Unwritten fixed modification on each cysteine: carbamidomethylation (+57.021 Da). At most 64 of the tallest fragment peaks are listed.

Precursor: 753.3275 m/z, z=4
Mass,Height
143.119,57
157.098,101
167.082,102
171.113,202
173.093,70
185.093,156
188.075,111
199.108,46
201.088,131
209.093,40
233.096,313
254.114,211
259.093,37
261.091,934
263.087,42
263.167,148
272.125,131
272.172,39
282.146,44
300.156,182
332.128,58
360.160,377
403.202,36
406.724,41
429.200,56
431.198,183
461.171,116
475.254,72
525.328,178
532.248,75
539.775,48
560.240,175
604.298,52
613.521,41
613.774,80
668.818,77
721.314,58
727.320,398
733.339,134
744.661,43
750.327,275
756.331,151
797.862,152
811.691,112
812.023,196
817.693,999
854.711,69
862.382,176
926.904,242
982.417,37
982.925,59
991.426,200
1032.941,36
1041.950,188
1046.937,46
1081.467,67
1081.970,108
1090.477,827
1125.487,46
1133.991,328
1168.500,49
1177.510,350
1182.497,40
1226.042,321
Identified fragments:
y2: 272.172
y4: 525.328
y4^2: 263.167
y7^2: 406.724
y8^2: 475.254
y9^2: 539.775
y10^2: 604.298
y10^3: 403.202
y11^2: 668.818
y12^2: 733.339
y13^2: 797.862
y13^3: 532.248
y14^2: 862.382
y15^2: 926.904
y16^2: 991.426
y17^2: 1041.950
y18^2: 1090.477
y18^3: 727.320
y19^2: 1133.991
y19^3: 756.331
y20^2: 1177.510
y21^2: 1226.042
y21^3: 817.693
b2: 261.091
b3: 360.160
b4: 431.198
b5: 560.240
y16-H2O^2: 982.417
y17-H2O^2: 1032.941
y18-H2O^2: 1081.467
y18-NH3^2: 1081.970
y19-NH3^2: 1125.487
y20-H2O^2: 1168.500
a2: 233.096
VA-CO internal: 143.119
PS-CO internal: 157.098
PS-H2O internal: 167.082
VA internal: 171.113
AE-CO internal: 173.093
PS internal: 185.093
PT internal: 199.108
AE internal: 201.088
PSS-H2O internal: 254.114
EE internal: 259.093
PSS internal: 272.125
EVA-H2O internal: 282.146
EVA internal: 300.156
EVAE internal: 429.200
y16-H2O^2+i: 982.925
What it could be: {"MEVAEPSSPTEEEEEEEEHSAEPRPR": "99%"}
Elemental formula: C122H188N34O53S
Calculated monoisotopic mass: 3009.2782 Da
Precursor mass error: +0.9 ppm
Share of listed intensity explained: 87%
Protein: BRISC and BRCA1-A complex member 1 (BABAM1, Q9NWV8)
Precursor neutral mass: 3009.281 Da

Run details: The sample under study is from Homo sapiens. The protease used was trypsin. Fragmentation mode: HCD.